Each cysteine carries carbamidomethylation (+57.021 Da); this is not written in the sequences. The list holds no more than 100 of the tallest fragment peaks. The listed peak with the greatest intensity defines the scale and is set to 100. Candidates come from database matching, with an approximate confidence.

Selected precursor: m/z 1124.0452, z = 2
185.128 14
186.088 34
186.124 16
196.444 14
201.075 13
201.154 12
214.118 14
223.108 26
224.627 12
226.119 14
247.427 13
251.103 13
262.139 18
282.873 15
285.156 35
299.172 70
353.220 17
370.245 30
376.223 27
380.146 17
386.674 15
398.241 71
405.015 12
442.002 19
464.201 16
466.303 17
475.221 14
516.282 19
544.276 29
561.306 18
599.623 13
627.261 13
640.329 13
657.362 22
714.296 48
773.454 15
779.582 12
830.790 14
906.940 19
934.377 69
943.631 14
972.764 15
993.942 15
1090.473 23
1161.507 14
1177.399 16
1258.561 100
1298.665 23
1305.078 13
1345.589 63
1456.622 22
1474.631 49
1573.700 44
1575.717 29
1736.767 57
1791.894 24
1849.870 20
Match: IANVLYVESPAGVGYSYSDDK
ID confidence: secure
Could also be: nothing close
Modifications: none
Elemental formula: C101H151N23O35
Precursor error: +0.7 ppm
Share of listed intensity explained: 67%
Protein's organism: Sparus aurata
Order not shown by the fragments: I1-A2, G12-V13, G14-Y15, S18-D19, D20-K21
Annotation:
y12	1258.561
b4	398.241
b3	299.172
y8	934.377
y13	1345.589
y16	1736.767
y14	1474.631
y6	714.296
y15	1573.700
internal-ANV	285.156
internal-AN	186.088
a4	370.245
internal-VLY	376.223
internal-YS-CO	223.108
y10	1090.473
b6-NH3	657.362
y14-H2O	1456.622
y17	1849.870
y2	262.139
y4	464.201
internal-NV-CO	186.124
b7	773.454
y11	1161.507
b2	185.128
internal-NV	214.118
internal-PAG	226.119
y5	627.261
internal-YS	251.103

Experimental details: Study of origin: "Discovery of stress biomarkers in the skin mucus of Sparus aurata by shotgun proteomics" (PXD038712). Sample from Sparus aurata. Sample details: material: skin mucus; treatment: hypoxia. The digesting enzyme was trypsin. The data come from Q Exactive.